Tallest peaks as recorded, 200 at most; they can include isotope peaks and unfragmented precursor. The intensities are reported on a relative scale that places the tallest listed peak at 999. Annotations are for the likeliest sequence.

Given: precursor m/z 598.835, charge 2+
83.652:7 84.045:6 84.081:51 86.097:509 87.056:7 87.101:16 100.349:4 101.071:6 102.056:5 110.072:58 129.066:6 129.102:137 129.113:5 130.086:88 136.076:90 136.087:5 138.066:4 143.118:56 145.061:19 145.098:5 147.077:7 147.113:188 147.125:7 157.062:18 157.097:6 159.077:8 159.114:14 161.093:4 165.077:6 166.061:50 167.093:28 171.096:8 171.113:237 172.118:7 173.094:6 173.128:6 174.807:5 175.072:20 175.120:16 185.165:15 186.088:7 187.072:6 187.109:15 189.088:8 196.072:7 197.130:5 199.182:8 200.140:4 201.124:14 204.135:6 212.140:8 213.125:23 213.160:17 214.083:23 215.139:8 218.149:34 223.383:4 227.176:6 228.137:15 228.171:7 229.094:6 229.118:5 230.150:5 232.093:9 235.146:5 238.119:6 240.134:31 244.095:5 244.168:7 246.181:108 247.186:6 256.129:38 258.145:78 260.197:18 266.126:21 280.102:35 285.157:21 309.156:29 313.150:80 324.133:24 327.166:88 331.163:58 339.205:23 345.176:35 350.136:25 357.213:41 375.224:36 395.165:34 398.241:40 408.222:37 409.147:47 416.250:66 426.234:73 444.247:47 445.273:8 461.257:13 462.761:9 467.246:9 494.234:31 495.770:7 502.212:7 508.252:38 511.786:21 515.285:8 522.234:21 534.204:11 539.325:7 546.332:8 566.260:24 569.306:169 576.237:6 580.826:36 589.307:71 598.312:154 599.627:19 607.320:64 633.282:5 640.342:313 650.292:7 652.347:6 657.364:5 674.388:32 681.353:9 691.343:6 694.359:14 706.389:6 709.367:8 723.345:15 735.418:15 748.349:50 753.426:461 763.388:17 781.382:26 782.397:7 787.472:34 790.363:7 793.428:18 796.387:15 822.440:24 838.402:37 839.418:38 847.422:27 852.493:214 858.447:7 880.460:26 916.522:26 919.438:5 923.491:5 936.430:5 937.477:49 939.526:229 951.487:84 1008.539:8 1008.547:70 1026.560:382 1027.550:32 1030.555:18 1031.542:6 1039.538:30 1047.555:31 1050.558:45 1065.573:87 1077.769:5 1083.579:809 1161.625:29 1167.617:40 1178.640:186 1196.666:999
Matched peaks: 1196.67 (prec), 1083.58 (y(10)), 86.10 (immonium L/I), 753.43 (y(6)), 1026.56 (y(9)), 640.34 (y(5)), 171.11 (b(2)), 939.53 (y(8)), 852.49 (y(7)), 147.11 (y(1)), 569.31 (y(4)), 129.10 (y(1)-H2O), 246.18 (y(2)), 327.17 (b(4)-H2O), 130.09 (y(1)-NH3), 1065.57 (y(10)-H2O), 951.49 (b(9)), 258.15 (b(3)), 426.23 (b(5)-H2O), 1008.55 (y(9)-H2O), 416.25 (a(5)), 110.07 (immonium H), 331.16 (internal-GSSV), 143.12 (a(2)), 84.08 (immonium K-NH3), 444.25 (b(5)), 1050.56 (b(10)), 357.21 (y(3)-H2O), 508.25 (internal-IAH[Carbamidomethyl]E), 375.22 (y(3)), 345.18 (b(4)), 395.17 (internal-AH[Carbamidomethyl]E), 240.13 (b(3)-H2O), 494.23 (internal-AH[Carbamidomethyl]EV), 822.44 (b(8)), 324.13 (internal-H[Carbamidomethyl]E), 214.08 (internal-GSS-H2O), 266.13 (internal-AH[Carbamidomethyl]), 175.07 (internal-SS), 145.06 (internal-GS), 157.06 (internal-SS-H2O), 213.16 (internal-VI), 87.10 (immonium L/I 13C), 185.17 (internal-VI-CO), 187.11 (internal-SV), 735.42 (y(6)-H2O), 201.12 (internal-EV-CO), 159.11 (internal-SV-CO), 461.26 (y(8)-H2O++), 232.09 (internal-GSS), 467.25 (b(9)-H2O++), 228.17 (y(2)-H2O), 147.08 (internal-SS-CO), 539.33 (b(6)-H2O), 172.12 (b(2) 13C), 247.19 (y(2) 13C), 84.05 (immonium E-H2O), 230.15 (a(3)), 102.06 (immonium E), 923.49 (a(9)), 229.12 (internal-EV)
First choice: IGSSVIAH[Carbamidomethyl]EVK
Assignment confidence: 0.90
PTMs: carbamidomethylation on H8
Elemental formula: C52H89N15O17
Calculated mass: 1195.6561 Da
Explained intensity: 74%
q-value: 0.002
Measured neutral mass: 1195.655 Da
Order taken from the database: none

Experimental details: organism=Arabidopsis thaliana. Recorded for this sample: strain: Col-0; material: root; treatment: biotin 150 µM, 1 h; extract: streptavidin pull-down of biotinylated proteins. For digestion, trypsin was used. The data come from Q Exactive HF. Charge deconvolution was applied to those fragments whose charge was readable.